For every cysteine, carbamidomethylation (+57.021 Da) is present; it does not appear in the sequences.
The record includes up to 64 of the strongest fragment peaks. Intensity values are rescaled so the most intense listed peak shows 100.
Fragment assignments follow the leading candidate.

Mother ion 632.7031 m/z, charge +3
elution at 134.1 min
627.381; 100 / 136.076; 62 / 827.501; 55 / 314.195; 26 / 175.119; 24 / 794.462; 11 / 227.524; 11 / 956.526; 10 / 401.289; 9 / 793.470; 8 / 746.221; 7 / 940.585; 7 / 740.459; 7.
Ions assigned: 175.119: y1; 401.289: y3; 627.381: y5; 314.195: y5²⁺; 740.459: y6; 827.501: y7; 940.585: y8; 793.470: b10; 956.526: b11; 136.076: imm(Y)
Best hit: IGGGLGPVAAYLSIPEIIR
Confidence in the match: 90%
Modified residues: none
Mass error: -0.3 ppm
Share of listed intensity explained: 91%
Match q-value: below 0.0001
Protein: Pyruvate carboxylase (Pden_4144, A1B9L4)
Location: 51-69
Taxon: Paracoccus denitrificans
Order not fixed by the main ion series: I1-A10, P15-E16

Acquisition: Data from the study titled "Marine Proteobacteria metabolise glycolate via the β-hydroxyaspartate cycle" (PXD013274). The biological material was derived from Paracoccus denitrificans PD1222. The digesting enzyme was trypsin. Data were collected on Q Exactive.